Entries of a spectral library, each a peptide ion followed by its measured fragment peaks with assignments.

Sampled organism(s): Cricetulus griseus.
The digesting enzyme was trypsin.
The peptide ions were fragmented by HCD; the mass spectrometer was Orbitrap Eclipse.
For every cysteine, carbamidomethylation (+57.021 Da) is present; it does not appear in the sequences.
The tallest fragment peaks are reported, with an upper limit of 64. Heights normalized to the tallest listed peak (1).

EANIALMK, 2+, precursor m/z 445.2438
719.343|0.229
706.385|0.051
689.399|0.086 y6
674.414|0.164
673.413|0.076
672.403|0.058
662.326|0.054
642.292|0.120
593.304|0.067
575.358|0.054 y5
565.271|0.101
564.763|0.061
505.237|0.126
501.276|0.074
462.273|0.290 y4
436.225|0.116
435.745|0.051
429.087|0.111
410.205|0.045 b4-H2O
402.223|0.065
391.238|0.132 y3
382.209|0.088
365.181|0.055
360.176|0.073
359.028|1.000
358.971|0.052
342.997|0.043
341.017|0.347
331.666|0.111
329.193|0.104
322.152|0.059
321.652|0.049
297.119|0.195 b3-H2O
278.153|0.193 y2
244.094|0.061
228.135|0.054
225.043|0.059
216.101|0.043
200.139|0.064
189.148|0.054
187.144|0.279
185.128|0.058
183.113|0.042
183.076|0.118 b2-H2O
175.119|0.096
173.092|0.158 a2
171.113|0.090
170.060|0.270
167.055|0.097
159.091|0.194
157.133|0.094
155.081|0.178
149.045|0.197
147.113|0.198 y1
143.117|0.300
136.076|0.114
132.081|0.103
130.086|0.082 y1-NH3
130.065|0.045
129.102|0.163 y1-H2O
127.087|0.084
120.080|0.148
110.071|0.206
102.055|0.106 a1
Est. probability: 99%

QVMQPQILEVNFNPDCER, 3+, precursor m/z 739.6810
1280.541|0.175
1279.560|0.123 y10
1214.648|0.125
1187.652|0.184
1151.504|0.205 y9 isotope
1150.496|0.179 y9
1089.597|0.106
1087.580|0.159
1068.530|0.116
1051.418|0.434 y8
938.394|0.207
937.376|0.444 y7
909.555|0.117
825.427|0.323 b7
810.932|0.157
808.417|0.127 b7-NH3
807.403|0.115 b7-H2O
790.308|0.473 y6
779.382|0.235
746.399|0.160
712.343|0.286 b6
683.368|0.111
681.316|0.145
678.268|0.111
676.269|1.000 y5
674.355|0.161
672.309|0.180
640.337|0.181
630.340|0.230
581.328|0.149 int. PQILE
487.232|0.259 b4
469.220|0.150 b4-H2O
464.188|0.153 y3
452.285|0.115 int. PQIL
413.220|0.133
359.173|0.180 b3
357.249|0.135
357.176|0.140
356.675|0.115
339.203|0.193 int. PQI
338.640|0.207 y5++
293.146|0.150
291.134|0.183
265.155|0.115
262.119|0.128 int. NF
260.106|0.128 int. MQ
243.135|0.181 int. LE
234.123|0.123 int. NF-CO
232.128|0.146
228.135|0.139 b2
227.175|0.127 int. IL
226.118|0.328 int. QP
215.139|0.117 int. LE-CO
214.119|0.121 int. VN
213.159|0.165
211.144|0.107
201.123|0.211
200.139|0.172 a2
199.181|0.140 int. IL-CO
183.148|0.133
183.113|0.157
175.118|0.203 y1
173.128|0.240
159.092|0.214
Est. probability: 99%

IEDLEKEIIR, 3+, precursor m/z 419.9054
905.530|0.138
900.553|0.122 y7
899.051|0.049
787.464|0.424 y6
692.429|0.082
692.327|0.105
658.425|0.650 y5
628.335|0.121
621.300|0.399
572.813|1.000 y9++
563.808|0.886 y9-H2O++
557.302|0.216
554.802|0.069
538.348|0.061
530.328|0.575 y4
522.313|0.525
508.294|0.844 y8++
508.216|0.086
506.261|0.079
500.277|0.063
499.783|0.081 y8-NH3++
450.780|0.281 y7++
444.227|0.049
432.766|0.065
410.243|0.055
401.287|0.272 y3
394.235|0.090 y6++
385.232|0.113 y6-H2O++
382.173|0.096
358.162|0.107 b3
340.147|0.063 b3-H2O
329.717|0.094 y5++
327.694|0.082
297.158|0.062
294.181|0.061
288.202|0.234 y2
261.661|0.127
247.110|0.050
245.076|0.223 int. ED
243.134|0.229 b2
240.134|0.104
239.113|0.098
235.115|0.049
229.119|0.145 int. DL
227.066|0.097 int. ED-H2O
219.113|0.196
217.133|0.050
217.082|0.075 int. ED-CO
215.138|0.407 a2
201.123|0.363 int. DL-CO
199.180|0.238
197.129|0.061
191.118|0.292
187.144|0.063
184.935|0.053
175.119|0.465 y1
173.128|0.113
171.114|0.067
159.092|0.063
157.134|0.086
149.023|0.459
147.113|0.124
143.118|0.103
136.076|0.191
Est. probability: 99%